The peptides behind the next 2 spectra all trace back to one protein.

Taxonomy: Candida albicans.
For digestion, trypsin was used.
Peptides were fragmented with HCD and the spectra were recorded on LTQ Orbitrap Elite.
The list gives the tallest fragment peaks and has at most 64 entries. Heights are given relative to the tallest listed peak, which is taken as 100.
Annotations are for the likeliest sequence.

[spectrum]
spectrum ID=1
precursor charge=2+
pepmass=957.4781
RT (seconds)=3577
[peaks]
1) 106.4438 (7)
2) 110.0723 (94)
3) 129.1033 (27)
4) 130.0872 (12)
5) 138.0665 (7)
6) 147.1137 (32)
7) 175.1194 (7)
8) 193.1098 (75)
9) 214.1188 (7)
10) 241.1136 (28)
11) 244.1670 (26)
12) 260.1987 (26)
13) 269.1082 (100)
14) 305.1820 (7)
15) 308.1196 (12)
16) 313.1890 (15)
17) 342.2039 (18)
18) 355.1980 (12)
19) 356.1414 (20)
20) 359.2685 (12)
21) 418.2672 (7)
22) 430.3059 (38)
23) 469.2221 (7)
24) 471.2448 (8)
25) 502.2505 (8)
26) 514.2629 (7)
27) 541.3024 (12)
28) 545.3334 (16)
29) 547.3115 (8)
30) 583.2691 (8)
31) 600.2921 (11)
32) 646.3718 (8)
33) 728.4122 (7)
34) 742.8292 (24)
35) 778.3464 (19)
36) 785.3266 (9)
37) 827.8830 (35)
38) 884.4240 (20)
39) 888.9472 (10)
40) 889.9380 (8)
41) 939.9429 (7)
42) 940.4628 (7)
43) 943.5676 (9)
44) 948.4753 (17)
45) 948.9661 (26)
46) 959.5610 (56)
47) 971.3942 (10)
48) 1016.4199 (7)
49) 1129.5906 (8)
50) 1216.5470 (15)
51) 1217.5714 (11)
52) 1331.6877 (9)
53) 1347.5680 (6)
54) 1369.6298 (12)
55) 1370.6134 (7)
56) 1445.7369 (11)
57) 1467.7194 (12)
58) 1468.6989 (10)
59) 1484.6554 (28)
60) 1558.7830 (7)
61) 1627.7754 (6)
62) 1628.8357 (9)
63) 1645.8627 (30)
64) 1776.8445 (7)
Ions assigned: 147.1137 -> y1; 260.1987 -> y2; 359.2685 -> y3; 430.3059 -> y4; 545.3334 -> y5; 943.5676 -> y8; 1331.6877 -> y12; 1445.7369 -> y13; 1645.8627 -> y15; 888.9472 -> y16²⁺; 269.1082 -> b2; 356.1414 -> b3; 469.2221 -> b4; 583.2691 -> b5; 785.3266 -> b7; 971.3942 -> b9; 1369.6298 -> b12; 1484.6554 -> b13; 742.8292 -> b13²⁺; 778.3464 -> b14²⁺; 827.8830 -> b15²⁺; 884.4240 -> b16²⁺; 129.1033 -> y1-H2O; 130.0872 -> y1-NH3; 1628.8357 -> y15-NH3; 241.1136 -> a2; 948.4753 -> p-H2O²⁺; 948.9661 -> p-NH3²⁺; 514.2629 -> int DRIE; 110.0723 -> H immonium
Sequence: HMSLNSDADRIEN[Deamidated]AVLK (confident)

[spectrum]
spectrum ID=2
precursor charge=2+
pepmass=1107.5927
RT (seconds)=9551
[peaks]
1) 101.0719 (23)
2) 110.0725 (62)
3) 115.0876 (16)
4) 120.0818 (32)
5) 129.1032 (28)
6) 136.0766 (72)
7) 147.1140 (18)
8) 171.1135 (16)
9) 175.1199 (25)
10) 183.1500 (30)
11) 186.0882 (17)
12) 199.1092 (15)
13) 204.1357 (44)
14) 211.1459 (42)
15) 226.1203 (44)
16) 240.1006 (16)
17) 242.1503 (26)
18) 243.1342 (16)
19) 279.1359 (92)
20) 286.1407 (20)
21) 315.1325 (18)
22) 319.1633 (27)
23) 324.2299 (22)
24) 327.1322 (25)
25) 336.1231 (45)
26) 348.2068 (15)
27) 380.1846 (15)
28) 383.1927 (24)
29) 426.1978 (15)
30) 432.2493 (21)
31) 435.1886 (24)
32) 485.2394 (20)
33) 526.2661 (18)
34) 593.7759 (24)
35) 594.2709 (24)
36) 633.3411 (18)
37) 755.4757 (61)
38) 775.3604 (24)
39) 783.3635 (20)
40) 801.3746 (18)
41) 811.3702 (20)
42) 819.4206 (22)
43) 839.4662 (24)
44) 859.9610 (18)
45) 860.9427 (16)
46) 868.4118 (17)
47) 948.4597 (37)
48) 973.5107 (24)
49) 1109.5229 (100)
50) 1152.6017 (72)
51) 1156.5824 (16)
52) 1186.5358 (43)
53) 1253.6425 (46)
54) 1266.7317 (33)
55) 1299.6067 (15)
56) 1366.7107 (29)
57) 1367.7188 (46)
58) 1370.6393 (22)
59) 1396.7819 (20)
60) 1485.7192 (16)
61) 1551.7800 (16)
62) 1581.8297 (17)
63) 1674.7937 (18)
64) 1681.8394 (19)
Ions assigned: 147.1140 -> y1; 204.1357 -> y2; 319.1633 -> y3; 432.2493 -> y4; 755.4757 -> y7; 1266.7317 -> y12; 859.9610 -> y15²⁺; 286.1407 -> b3; 383.1927 -> b4; 633.3411 -> b6; 819.4206 -> b7; 948.4597 -> b8; 129.1032 -> y1-H2O; 324.2299 -> int PLL; 348.2068 -> int PIH; 110.0725 -> H immonium
Sequence: ADVPIHWEPVDVTPLLIDGK (fairly confident)

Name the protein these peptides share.
Isocitrate dehydrogenase [NAD] subunit 2, mitochondrial (IDH2, A0A1D8PGS5).

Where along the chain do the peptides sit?
ADVPIHWEPVDVTPLLIDGK (63-82), HMSLNSDADRIENAVLK (323-339).

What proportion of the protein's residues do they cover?
Of the 369 residues in the protein, the peptides cover 37, or 10%.